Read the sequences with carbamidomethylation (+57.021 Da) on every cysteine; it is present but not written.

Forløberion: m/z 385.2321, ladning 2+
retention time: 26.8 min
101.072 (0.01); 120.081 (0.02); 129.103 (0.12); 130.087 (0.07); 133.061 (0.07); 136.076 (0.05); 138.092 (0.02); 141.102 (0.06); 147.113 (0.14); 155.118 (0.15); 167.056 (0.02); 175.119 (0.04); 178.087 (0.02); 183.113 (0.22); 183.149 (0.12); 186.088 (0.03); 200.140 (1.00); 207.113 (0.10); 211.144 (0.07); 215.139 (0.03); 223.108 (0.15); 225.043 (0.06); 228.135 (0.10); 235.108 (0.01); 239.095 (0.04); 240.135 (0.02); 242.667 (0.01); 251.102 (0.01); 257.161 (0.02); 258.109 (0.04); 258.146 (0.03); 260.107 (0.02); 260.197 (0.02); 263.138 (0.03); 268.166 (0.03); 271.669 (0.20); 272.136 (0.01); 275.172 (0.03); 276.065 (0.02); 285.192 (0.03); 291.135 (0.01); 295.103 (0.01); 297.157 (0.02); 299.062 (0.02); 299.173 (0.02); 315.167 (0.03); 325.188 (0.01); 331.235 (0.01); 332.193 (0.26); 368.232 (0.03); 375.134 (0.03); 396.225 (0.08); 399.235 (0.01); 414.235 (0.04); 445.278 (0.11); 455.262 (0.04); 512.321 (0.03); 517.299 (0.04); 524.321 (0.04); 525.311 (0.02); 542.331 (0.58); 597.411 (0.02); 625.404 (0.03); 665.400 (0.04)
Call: NLPIGQK
Confidence in the match: very strong
Elemental formula: C34H60N10O10
Monoisotopic mass: 768.4494 Da
Matched intensity: 64%
Bonds covered: 5 of 6
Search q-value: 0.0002
Precursor neutral mass: 768.450 Da
Matched peaks:
101.072 (0.01) "imm. Q"; 120.081 (0.02) "n/a"; 129.103 (0.12) "y1-18"; 130.087 (0.07) "y1-17"; 133.061 (0.07) "n/a"; 136.076 (0.05) "n/a"; 138.092 (0.02) "n/a"; 141.102 (0.06) "n/a"; 147.113 (0.14) "y1"; 155.118 (0.15) "n/a"; 167.056 (0.02) "n/a"; 175.119 (0.04) "n/a"; 178.087 (0.02) "n/a"; 183.113 (0.22) "n/a"; 183.149 (0.12) "int. LP-28"; 186.088 (0.03) "int. GQ"; 200.140 (1.00) "a2"; 207.113 (0.10) "n/a"; 211.144 (0.07) "int. LP"; 215.139 (0.03) "n/a"; 223.108 (0.15) "n/a"; 225.043 (0.06) "n/a"; 228.135 (0.10) "b2"; 235.108 (0.01) "n/a"; 239.095 (0.04) "n/a"; 240.135 (0.02) "n/a"; 242.667 (0.01) "n/a"; 251.102 (0.01) "n/a"; 257.161 (0.02) "y2-18"; 258.109 (0.04) "n/a"; 258.146 (0.03) "y2-17"; 260.107 (0.02) "n/a"; 260.197 (0.02) "n/a"; 263.138 (0.03) "n/a"; 268.166 (0.03) "int. PIG"; 271.669 (0.20) "y5^2"; 272.136 (0.01) "n/a"; 275.172 (0.03) "y2"; 276.065 (0.02) "n/a"; 285.192 (0.03) "n/a"; 291.135 (0.01) "n/a"; 295.103 (0.01) "n/a"; 297.157 (0.02) "n/a"; 299.062 (0.02) "n/a"; 299.173 (0.02) "int. IGQ"; 315.167 (0.03) "y3-17"; 325.188 (0.01) "b3"; 331.235 (0.01) "n/a"; 332.193 (0.26) "y3"; 368.232 (0.03) "n/a"; 375.134 (0.03) "n/a"; 396.225 (0.08) "int. PIGQ"; 399.235 (0.01) "n/a"; 414.235 (0.04) "n/a"; 445.278 (0.11) "y4"; 455.262 (0.04) "n/a"; 512.321 (0.03) "n/a"; 517.299 (0.04) "n/a"; 524.321 (0.04) "n/a"; 525.311 (0.02) "n/a"; 542.331 (0.58) "y5"; 597.411 (0.02) "n/a"; 625.404 (0.03) "n/a"; 665.400 (0.04) "n/a"

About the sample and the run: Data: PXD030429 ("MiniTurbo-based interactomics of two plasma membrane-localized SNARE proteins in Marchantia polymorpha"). The sample under study is from Marchantia polymorpha. The study sets up miniTurbo-based proximity biotin labelling in the liverwort Marchantia polymorpha, using the plasma membrane SNARE proteins MpSYP12A and MpSYP13B as baits. Streptavidin pulldowns are compared with a Myc co-immunoprecipitation approach to identify candidate interactors of each SNARE. The digesting enzyme was trypsin. Instrument = Q Exactive; fragmentation = HCD.